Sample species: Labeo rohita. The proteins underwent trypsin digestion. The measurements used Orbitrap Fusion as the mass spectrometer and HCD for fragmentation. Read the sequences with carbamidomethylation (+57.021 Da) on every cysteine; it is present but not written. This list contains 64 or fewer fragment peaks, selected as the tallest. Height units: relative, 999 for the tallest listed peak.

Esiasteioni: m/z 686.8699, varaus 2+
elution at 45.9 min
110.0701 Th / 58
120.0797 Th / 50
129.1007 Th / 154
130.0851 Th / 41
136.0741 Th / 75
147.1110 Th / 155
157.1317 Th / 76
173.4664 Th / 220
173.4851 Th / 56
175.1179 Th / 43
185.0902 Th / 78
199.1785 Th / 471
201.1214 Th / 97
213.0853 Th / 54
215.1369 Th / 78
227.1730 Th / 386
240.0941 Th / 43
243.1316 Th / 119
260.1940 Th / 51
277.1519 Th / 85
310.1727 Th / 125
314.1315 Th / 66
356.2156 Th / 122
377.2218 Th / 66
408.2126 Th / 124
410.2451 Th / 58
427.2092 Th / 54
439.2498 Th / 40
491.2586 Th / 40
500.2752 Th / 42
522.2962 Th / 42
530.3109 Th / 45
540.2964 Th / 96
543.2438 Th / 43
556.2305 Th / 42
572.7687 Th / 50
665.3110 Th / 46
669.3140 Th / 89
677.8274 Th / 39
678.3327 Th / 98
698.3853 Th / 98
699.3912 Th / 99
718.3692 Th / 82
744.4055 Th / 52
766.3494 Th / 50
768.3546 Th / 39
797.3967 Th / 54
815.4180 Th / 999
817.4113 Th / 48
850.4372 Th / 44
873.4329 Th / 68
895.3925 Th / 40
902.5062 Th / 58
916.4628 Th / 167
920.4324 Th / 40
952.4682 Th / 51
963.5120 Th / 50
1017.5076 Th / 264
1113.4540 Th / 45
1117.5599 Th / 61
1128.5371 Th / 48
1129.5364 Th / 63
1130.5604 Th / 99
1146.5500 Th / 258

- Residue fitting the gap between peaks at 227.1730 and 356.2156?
  The distance between the peaks is 129.0426, which fits the residue mass of glutamate (E), 129.0426.

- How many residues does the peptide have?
  13 amino acid residues.

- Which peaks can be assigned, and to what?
  y1 = 147.1110 | y2 = 260.1940 | y7 = 718.3692 | y8 = 815.4180 | y8++ = 408.2126 | y9 = 916.4628 | y10 = 1017.5076 | y11 = 1146.5500 | b2 = 227.1730 | b3 = 356.2156 | y1-H2O = 129.1007 | y1-NH3 = 130.0851 | y11-H2O = 1128.5371 | b4-H2O = 439.2498 | b5-H2O = 540.2964 | a2 = 199.1785 | int LE-CO = 215.1369 | int LE = 243.1316 | int PGSGQE = 556.2305 | y11-H2O isotope = 1129.5364

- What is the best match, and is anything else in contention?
  LLETTPGSGQELK
Assignment confidence: confident, 99%

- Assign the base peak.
  At m/z 815.4180 the ion is y8, which denotes the last 8 residues (PGSGQELK), charge 1+.

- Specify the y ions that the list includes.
  y1, y2, y7, y8, y9, y10 and y11.

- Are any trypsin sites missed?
  No missed sites.

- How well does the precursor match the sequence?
  The calculated m/z comes out at 686.8696, for an error of +0.5 ppm.